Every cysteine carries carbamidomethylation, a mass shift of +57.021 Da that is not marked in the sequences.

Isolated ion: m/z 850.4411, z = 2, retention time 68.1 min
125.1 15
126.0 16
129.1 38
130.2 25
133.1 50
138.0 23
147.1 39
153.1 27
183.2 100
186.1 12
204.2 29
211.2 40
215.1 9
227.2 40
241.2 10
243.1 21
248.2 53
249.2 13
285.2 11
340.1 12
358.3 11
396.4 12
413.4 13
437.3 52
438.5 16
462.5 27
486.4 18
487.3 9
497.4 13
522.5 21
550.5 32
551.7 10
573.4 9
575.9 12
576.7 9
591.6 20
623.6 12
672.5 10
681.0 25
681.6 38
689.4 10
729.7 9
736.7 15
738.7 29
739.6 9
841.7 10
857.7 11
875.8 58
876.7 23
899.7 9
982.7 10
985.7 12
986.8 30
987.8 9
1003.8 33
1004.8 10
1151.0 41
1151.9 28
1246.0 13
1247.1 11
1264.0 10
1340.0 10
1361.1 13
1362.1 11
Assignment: [Gln->pyro-Glu]-QVEPLFQHFETLTK
Assignment confidence: 0.99
Could also be: nothing close
Molecular formula: C80H118N18O23
Theoretical neutral mass: 1698.8617 Da
Mass error: +3.5 ppm
Intensity explained: 58%
Bond coverage: 12 of 13
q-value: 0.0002
Order not fixed by the main ion series: Q1-V2
Ion assignments:
y_1 147.1
y_2 248.2
y_4 462.5
y_5 591.6
y_6 738.7
y_7 875.8
y_8 1003.8
y_9 1151.0
y_9++ 575.9
y_10 1264.0
y_11 1361.1
y_11++ 681.0
b_2 211.2
b_4 437.3
b_5 550.5
b_11 1340.0
y_1-H2O 129.1
y_5-H2O 573.4
y_7-H2O 857.7
y_8-H2O 985.7
a_2 183.2
a_5 522.5
precursor-H2O++ 841.7
b_4 13C 438.5
b_5 13C 551.7
y_6 13C 739.6
y_7 13C 876.7
y_8 13C 1004.8
y_9 13C 1151.9
y_11 13C 1362.1

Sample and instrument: Sampled organism(s): Sus scrofa domesticus. Recorded for this sample: strain: Yorkshire; material: seminal plasma extracellular vesicles; extract: ultracentrifugation-isolated vesicles, urea lysis, FASP trypsin digest. The proteins had been digested by trypsin. Acquisition details: instrument Orbitrap Fusion, fragmentation HCD. MS2 resolution: low (0.5 m/z tolerance).